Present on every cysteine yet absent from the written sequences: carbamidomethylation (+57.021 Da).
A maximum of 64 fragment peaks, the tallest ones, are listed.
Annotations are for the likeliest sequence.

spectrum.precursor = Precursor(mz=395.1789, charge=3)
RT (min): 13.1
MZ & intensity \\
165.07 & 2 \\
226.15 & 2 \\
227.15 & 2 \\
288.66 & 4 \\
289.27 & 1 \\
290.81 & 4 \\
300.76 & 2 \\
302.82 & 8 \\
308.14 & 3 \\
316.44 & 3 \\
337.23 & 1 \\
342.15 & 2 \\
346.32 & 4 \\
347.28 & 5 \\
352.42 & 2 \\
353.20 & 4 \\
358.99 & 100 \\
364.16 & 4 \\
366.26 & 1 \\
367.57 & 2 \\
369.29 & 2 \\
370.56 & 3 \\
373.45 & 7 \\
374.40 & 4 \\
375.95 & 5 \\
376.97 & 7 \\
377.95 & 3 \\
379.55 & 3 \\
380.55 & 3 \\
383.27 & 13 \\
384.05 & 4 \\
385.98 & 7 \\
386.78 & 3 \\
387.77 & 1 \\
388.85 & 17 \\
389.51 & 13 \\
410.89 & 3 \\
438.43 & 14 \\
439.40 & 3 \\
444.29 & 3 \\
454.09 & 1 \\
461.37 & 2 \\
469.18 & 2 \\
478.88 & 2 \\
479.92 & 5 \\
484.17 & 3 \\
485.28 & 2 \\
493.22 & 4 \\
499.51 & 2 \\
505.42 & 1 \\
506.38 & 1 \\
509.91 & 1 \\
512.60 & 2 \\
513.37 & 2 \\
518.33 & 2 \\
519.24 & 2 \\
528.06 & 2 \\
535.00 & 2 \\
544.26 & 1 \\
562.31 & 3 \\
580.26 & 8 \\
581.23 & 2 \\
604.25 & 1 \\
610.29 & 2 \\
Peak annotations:
364.16	y3
493.22	y4
580.26	y5
226.15	b2
444.29	b4
302.82	b5^2
389.51	prec-H2O^3
581.23	y5 isotope
Possible peptides:
* KPFACSECGK (99%)
Molecular formula: C49H78N14O16S2
Monoisotopic mass: 1182.5162 Da
Precursor mass error: -1.1 ppm
Matched intensity: 13%
Bond coverage: 5 of 9
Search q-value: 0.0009
Measured neutral mass: 1182.515 Da
Residues whose order the peaks leave open: K1-P2, F3-A4, C8-K10

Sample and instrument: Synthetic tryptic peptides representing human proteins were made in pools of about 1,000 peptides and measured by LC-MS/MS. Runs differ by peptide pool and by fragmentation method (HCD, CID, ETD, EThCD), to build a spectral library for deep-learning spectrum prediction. The sample: run type: standard; material: synthetic tryptic peptide pool. Tandem mass spectra were obtained on Orbitrap Fusion ETD by means of CID fragmentation. The fragment scans are low resolution (about ±0.5 m/z). The sample consists of synthetic peptides.